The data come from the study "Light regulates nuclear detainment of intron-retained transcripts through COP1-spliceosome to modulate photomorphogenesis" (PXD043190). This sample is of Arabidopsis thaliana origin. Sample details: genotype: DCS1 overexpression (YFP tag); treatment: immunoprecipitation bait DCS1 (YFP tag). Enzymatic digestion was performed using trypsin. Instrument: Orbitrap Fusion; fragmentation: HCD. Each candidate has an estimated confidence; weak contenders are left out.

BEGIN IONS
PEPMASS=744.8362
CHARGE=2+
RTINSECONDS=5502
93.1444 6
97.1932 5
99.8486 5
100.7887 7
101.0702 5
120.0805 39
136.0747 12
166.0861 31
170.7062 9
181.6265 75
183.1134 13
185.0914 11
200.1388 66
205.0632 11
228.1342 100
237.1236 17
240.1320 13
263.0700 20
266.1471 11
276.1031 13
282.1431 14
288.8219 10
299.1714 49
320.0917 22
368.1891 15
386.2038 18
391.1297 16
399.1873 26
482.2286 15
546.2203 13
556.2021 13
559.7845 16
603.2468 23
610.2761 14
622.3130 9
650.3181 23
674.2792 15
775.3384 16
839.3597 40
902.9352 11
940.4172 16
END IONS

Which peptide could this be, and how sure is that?
NLASYTPSVDM(+15.99)GAF
Match probability: 99%
Alternatives: none in contention

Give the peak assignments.
166.0861	y1+
237.1236	y2+
556.2021	y5+
839.3597	y8+
940.4172	y9+
228.1342	b2+
299.1714	b3+
386.2038	b4+
650.3181	b6+
282.1431	b3-NH3+
368.1891	b4-H2O+
200.1388	a2+
185.0914	PS internal
205.0632	M(+15.99)G internal
263.0700	DM(+15.99) internal
276.1031	M(+15.99)GA internal
320.0917	DM(+15.99)G internal
391.1297	DM(+15.99)GA internal
399.1873	PSVD internal
546.2203	PSVDM(+15.99) internal
603.2468	PSVDM(+15.99)G internal
120.0805	F immonium
136.0747	Y immonium